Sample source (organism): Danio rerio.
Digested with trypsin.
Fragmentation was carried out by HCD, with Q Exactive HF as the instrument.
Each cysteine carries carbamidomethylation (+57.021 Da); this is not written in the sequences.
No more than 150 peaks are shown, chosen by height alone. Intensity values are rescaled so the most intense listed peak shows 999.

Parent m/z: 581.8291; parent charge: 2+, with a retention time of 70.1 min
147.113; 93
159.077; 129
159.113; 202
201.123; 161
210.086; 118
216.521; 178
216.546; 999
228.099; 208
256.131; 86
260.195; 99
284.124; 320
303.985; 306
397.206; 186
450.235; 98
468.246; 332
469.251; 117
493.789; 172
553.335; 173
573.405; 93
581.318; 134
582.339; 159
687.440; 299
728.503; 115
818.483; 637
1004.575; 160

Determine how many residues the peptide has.
Peptide length = 11 residues.

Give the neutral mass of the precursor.
By the relation M = (m/z − 1.00728) × 2, M is 1161.644 Da.

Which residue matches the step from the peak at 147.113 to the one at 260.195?
The step is 113.082; leucine or isoleucine (L/I) has residue mass 113.084 and matches it.

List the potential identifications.
1) ASSVMNSLIIK	0.99

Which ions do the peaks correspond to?
147.11 is y1 | 159.08 is b2 | 228.10 is b3-H2O | 260.20 is y2 | 493.79 is y9-H2O²⁺ | 573.41 is y5 | 687.44 is y6 | 818.48 is y7 | 1004.58 is y9

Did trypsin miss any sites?
No.

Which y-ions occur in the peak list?
y1, y2, y5, y6, y7 and y9.

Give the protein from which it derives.
Putative monooxygenase p33MONOX (p33monox, A4QNZ7), residues 101 to 111 (shared; other genes: 1).